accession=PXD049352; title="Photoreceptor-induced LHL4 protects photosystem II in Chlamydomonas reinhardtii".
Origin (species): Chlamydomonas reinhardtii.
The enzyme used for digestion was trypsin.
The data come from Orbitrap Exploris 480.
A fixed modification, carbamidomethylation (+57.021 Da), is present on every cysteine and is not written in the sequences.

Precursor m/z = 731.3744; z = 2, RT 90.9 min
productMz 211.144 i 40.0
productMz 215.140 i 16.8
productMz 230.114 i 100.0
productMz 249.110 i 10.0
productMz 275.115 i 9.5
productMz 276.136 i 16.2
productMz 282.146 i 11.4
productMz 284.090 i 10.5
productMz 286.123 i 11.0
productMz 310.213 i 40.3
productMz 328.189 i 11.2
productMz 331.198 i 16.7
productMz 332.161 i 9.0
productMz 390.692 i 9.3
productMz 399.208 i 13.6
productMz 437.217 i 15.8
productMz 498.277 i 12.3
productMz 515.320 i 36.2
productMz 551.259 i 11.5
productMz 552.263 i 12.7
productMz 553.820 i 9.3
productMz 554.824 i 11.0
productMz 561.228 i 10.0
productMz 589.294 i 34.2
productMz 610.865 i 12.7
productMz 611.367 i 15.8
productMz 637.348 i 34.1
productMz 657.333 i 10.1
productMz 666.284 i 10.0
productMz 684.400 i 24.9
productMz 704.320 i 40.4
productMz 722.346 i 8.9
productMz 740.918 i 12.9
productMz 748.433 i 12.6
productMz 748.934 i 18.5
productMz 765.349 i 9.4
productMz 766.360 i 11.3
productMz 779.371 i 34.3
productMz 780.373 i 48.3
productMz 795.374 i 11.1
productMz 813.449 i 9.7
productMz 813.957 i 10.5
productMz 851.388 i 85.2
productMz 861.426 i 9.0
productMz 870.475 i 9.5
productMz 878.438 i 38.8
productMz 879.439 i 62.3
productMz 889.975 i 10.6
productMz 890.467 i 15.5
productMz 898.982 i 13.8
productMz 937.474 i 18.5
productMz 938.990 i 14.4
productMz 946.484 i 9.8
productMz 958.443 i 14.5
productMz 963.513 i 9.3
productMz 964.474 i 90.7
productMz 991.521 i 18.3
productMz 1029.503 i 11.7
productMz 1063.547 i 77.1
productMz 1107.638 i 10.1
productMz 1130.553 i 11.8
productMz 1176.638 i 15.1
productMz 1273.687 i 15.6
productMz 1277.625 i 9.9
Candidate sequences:
1. GMPIVIFN[Deamidated]GELDR (near certain, 99%)
Theoretical neutral mass: 1460.7334 Da
Precursor mass error: +0.6 ppm
Matched intensity: 35%
Bonds covered: 7 of 12
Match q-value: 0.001
Protein: DUF1995 domain-containing protein (CHLRE_04g212500v5, A0A2K3DTZ8)
Protein positions: 221-233
Residues the ladder does not order: G1-M2, G9-R13
Identified fragments:
286.123	b3
310.213	int PIV
399.208	b4
498.277	b5
589.294	y5
611.367	b6
637.348	y11^2
704.320	y6
851.388	y7
964.474	y8
1063.547	y9
1176.638	y10
1273.687	y11